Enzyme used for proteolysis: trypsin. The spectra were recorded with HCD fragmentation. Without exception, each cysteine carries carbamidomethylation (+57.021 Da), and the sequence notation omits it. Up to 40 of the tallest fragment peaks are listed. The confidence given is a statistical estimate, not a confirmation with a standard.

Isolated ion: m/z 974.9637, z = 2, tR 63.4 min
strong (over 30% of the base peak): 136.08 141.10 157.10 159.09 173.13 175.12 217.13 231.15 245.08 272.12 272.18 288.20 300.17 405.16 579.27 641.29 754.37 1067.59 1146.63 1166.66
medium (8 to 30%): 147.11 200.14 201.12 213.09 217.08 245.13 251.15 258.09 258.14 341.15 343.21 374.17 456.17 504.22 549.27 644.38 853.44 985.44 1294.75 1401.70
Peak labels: b3 (272.12), b2 (157.10), imm(W) (159.09), y11 (1401.70), y1 (147.11), y2-H2O (258.14), y4 (549.27)
Likeliest peptide: GVDEFPFCVHLVSWEK
Posterior probability: 90%
Calculated monoisotopic mass: 1947.9189 Da | Mass error: -3.1 ppm